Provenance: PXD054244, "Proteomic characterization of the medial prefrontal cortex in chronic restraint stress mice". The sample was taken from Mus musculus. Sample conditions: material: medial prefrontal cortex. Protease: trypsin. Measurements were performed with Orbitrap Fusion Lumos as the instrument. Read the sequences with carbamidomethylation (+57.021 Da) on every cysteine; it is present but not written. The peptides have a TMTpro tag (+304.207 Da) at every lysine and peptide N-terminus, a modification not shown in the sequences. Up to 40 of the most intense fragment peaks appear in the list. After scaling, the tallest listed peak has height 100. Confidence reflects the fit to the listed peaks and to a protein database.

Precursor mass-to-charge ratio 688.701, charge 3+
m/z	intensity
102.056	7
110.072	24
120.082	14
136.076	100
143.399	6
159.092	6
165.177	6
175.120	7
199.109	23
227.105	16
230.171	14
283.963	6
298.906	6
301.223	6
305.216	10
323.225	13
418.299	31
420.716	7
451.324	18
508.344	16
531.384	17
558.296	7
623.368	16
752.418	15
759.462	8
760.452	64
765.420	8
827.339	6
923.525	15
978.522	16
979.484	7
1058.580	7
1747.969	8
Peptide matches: {"IINDYYPEEDGK": "very strong, 99%"}
Calculated monoisotopic mass: 2063.0708 Da
Share of listed intensity explained: 69%
Source protein: Eukaryotic translation initiation factor 3 subunit B (Eif3b, Q8JZQ9)
Protein positions: 206-217
Organism: Mus musculus
Order not shown by the fragments: N3-D4, P7-E8
Identified fragments: 136.076 [immonium Y] | 760.452 [b4] | 418.299 [b1] | 199.109 [internal PE-CO] | 451.324 [y1] | 531.384 [b2] | 623.368 [y3] | 508.344 [y2] | 227.105 [internal PE] | 978.522 [y6] | 752.418 [y4] | 923.525 [b5] | 305.216 [intact tag] | 102.056 [immonium E]